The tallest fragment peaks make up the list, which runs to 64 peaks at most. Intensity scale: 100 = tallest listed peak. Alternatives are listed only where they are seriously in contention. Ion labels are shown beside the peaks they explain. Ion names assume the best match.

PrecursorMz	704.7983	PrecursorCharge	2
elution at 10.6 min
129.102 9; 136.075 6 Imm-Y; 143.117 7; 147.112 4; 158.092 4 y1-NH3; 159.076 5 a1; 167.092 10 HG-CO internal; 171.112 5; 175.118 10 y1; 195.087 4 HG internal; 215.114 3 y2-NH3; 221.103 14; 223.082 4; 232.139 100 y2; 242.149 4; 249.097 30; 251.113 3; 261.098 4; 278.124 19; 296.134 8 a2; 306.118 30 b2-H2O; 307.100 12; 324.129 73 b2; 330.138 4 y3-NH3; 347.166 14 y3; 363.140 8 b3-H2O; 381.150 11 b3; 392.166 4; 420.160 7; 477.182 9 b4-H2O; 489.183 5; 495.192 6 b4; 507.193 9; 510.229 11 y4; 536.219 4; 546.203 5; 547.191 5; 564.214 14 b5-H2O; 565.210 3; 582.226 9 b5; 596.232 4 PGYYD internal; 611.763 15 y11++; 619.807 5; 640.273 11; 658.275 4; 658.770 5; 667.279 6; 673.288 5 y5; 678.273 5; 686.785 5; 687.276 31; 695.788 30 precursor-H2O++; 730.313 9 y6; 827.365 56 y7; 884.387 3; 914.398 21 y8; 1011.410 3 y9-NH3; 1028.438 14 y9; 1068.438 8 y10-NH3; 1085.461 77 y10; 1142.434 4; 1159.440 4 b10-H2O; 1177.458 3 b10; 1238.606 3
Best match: [Carbamidomethyl]-EHGNSPGYYDGR
Posterior probability: 0.55
Lower-ranked matches: EH[Carbamidomethyl]GNSPGYYDGR (0.10); E[Carbamidomethyl]HGNSPGYYDGR (0.05)

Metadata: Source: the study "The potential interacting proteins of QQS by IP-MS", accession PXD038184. Derived from Arabidopsis thaliana. Conditions of this sample: material: anthers; time: flower stage 12-15; extract: immunoprecipitate. The proteins were cleaved with trypsin. MS/MS on LTQ, fragmentation by HCD.